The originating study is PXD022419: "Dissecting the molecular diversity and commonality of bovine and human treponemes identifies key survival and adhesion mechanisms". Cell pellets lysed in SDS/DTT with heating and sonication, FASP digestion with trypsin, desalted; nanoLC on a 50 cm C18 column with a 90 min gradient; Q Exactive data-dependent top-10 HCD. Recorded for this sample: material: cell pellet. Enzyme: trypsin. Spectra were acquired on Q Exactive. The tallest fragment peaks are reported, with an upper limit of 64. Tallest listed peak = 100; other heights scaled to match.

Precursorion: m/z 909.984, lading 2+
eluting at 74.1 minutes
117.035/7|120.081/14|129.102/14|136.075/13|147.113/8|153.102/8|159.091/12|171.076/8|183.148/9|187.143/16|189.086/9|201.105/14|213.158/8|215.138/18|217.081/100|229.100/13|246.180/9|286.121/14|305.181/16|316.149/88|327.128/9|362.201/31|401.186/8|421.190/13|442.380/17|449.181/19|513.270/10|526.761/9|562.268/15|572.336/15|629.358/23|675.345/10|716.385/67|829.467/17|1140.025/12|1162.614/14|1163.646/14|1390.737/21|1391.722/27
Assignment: TDVLPMGYLISGPIGTGK
Probability correct: 0.99
PTMs: none | Calculated monoisotopic mass: 1817.9597 Da | Bond coverage: 10 of 17 | Protein match: Uncharacterized AAA domain-containing protein ycf46 (HMPREF9195_01322, A0AA87NQT6) | Location: 323-340 | Neutral mass: 1817.953 Da | Stretches of unproven order: T1-D2, P5-L9, P13-I14, T16-G17
Annotation:
m/z 217.081: b2
m/z 316.149: b3
m/z 716.385: y8
m/z 362.201: y4
m/z 629.358: y7
m/z 1390.737: y14
m/z 449.181: int(PMGY)
m/z 829.467: y9
m/z 305.181: y3
m/z 562.268: int(PMGYL)
m/z 572.336: y6
m/z 201.105: int(PM-CO)
m/z 286.121: int(PMG)
m/z 129.102: y1-H2O
m/z 136.075: imm(Y)
m/z 229.100: int(PM)
m/z 189.086: a2
m/z 213.158: int(VL)
m/z 147.113: y1